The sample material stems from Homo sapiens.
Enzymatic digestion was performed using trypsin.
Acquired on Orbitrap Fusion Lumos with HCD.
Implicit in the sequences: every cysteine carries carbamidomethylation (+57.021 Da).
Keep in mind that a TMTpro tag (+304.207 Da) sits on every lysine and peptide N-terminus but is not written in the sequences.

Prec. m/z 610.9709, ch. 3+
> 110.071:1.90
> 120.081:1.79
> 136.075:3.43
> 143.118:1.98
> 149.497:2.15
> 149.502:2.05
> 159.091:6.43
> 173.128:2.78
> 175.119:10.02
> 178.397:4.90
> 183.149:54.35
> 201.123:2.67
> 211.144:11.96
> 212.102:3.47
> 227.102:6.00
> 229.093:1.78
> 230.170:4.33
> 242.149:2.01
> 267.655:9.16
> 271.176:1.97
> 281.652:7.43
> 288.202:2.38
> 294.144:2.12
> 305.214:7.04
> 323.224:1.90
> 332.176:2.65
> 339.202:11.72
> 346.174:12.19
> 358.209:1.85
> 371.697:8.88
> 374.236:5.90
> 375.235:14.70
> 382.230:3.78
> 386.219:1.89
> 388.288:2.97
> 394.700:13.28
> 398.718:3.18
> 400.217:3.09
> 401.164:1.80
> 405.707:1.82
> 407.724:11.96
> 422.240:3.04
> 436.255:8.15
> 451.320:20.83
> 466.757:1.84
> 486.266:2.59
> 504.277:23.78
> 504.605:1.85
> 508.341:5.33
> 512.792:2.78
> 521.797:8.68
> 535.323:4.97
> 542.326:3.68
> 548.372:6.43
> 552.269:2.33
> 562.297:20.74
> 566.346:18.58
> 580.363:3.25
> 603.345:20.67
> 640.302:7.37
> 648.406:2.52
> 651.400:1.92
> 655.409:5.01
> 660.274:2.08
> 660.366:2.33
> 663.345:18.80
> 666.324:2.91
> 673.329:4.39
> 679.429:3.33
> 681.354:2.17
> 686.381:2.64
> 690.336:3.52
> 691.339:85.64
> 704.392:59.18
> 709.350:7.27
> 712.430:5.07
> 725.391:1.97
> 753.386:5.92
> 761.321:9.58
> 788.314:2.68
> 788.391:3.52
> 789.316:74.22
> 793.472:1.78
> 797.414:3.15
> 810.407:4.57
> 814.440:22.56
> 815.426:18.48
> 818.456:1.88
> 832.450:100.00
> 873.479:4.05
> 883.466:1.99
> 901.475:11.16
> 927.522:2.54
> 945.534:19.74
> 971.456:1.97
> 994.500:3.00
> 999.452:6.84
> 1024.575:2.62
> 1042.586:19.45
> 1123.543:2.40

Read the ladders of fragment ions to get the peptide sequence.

A neutral mass of 1829.891 Da follows from the precursor at m/z 610.9709 with charge 3+.

From a start of water plus a proton (19.018), the y ions read from the C-terminal end:
y1 175.119: +156.101 = R
y2 288.202: +113.083 = L/I
y3 375.235: +87.033 = S
y4 504.277: +129.042 = E
y5 603.345: +99.068 = V
y6 704.392: +101.047 = T
y7 832.450: +128.058 = Q
y8 945.534: +113.084 = L/I
y9 1042.586: +97.052 = P
Beyond the last y ion, up to the whole peptide (MH+): 788.31 = residues left unassigned

The b ions, taken from the N-terminus, build up from a proton (1.007):
b1 436.255: +435.248 = M with the terminal +304.21
b ion 660.274: +224.019 = residues left unassigned
b ion 789.316: +129.042 = E
b ion 999.452: +210.136 = a gap that fits L/I + P (order open)

The steps fix M<224.019>EPLQTVESLR, where a mass stands for residues that they leave open. Leu and Ile weigh the same, so both are written L.

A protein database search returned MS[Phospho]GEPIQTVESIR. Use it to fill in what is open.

S[Phospho]G weighs 224.020, for the gap of 224.019.
Whole peptide: calculated 1829.892 Da, measured 1829.891.

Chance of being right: 99%
Ions assigned:
173.128  int(TV-CO)
175.119  y1
183.149  int(PI-CO)
201.123  int(TV)
211.144  int(PI)
227.102  int(EP)
242.149  int(IQ)
271.176  y2-NH3
288.202  y2
305.214  whole tag
339.202  int(PIQ)
358.209  y3-NH3
375.235  y3
407.724  y7-H2O++
436.255  b1
486.266  y4-H2O
504.277  y4
512.792  y9-H2O++
521.797  y9++
562.297  b3-H3PO4
603.345  y5
660.274  b3
686.381  y6-H2O
691.339  b4-H3PO4
704.392  y6
761.321  a4
788.391  b5-H3PO4
789.316  b4
814.440  y7-H2O
815.426  y7-NH3
832.450  y7
901.475  b6-H3PO4
927.522  y8-H2O
945.534  y8
971.456  a6
999.452  b6
1024.575  y9-H2O
1042.586  y9